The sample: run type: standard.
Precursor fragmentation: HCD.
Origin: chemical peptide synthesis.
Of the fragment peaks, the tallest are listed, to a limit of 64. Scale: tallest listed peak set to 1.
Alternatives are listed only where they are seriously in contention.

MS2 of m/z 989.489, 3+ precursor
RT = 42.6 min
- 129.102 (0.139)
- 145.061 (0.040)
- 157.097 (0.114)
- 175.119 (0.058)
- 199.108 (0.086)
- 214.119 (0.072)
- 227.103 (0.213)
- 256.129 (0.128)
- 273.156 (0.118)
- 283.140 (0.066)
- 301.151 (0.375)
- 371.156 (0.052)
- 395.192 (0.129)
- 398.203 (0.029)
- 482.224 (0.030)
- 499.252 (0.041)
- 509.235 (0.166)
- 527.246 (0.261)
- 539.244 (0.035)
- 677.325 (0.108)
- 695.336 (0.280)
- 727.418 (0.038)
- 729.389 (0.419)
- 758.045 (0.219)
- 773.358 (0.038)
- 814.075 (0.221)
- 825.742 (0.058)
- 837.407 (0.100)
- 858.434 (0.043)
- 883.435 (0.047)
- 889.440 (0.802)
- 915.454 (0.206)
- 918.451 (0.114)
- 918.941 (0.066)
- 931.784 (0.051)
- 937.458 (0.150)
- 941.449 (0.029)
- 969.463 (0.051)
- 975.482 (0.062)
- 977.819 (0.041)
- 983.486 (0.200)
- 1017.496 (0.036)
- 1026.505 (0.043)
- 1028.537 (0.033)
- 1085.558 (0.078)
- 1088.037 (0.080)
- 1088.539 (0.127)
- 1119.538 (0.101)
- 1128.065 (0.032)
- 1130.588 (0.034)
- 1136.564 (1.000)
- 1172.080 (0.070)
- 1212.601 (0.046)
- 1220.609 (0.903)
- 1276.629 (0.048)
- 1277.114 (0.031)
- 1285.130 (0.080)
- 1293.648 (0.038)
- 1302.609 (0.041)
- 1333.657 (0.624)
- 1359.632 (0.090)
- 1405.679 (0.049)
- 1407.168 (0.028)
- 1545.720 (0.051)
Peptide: GVGSPEPAPPQLYKWGGC(cam)GLGEPGSALER
Match probability: 0.99
Modified residues: carbamidomethylation on C18
Matched intensity: 89%
Bonds covered: 21 of 28
Precursor neutral mass: 2965.445 Da
Order not shown by the fragments: G1-V2, G17-C18, P23-E28
Matched peaks:
m/z 175.119: y1
m/z 729.389: y7
m/z 858.434: y8
m/z 915.454: y9
m/z 1028.537: y10
m/z 1085.558: y11
m/z 1302.609: y13
m/z 1359.632: y14
m/z 1545.720: y15
m/z 773.358: y15 2+
m/z 837.407: y16 2+
m/z 918.941: y17 2+
m/z 975.482: y18 2+
m/z 1088.037: y20 2+
m/z 1136.564: y21 2+
m/z 1172.080: y22 2+
m/z 1220.609: y23 2+
m/z 1285.130: y24 2+
m/z 1333.657: y25 2+
m/z 918.451: y26 3+
m/z 1405.679: y27 2+
m/z 937.458: y27 3+
m/z 157.097: b2
m/z 214.119: b3
m/z 301.151: b4
m/z 398.203: b5
m/z 527.246: b6
m/z 695.336: b8
m/z 889.440: b10
m/z 1017.496: b11
m/z 1130.588: b12
m/z 1293.648: b13
m/z 941.449: b18 2+
m/z 1026.505: b20 2+
m/z 1119.538: b22 2+
m/z 283.140: b4-H2O
m/z 509.235: b6-H2O
m/z 677.325: b8-H2O
m/z 1276.629: b13-NH3
m/z 129.102: a2
m/z 273.156: a4
m/z 499.252: a6
m/z 983.486: parent-H2O 3+
m/z 145.061: int GS
m/z 199.108: int PE-CO
m/z 227.103: int PE
m/z 371.156: int GSPE
m/z 395.192: int PEPA
m/z 727.418: int PPQLYK
m/z 1088.539: y20 2+ 13C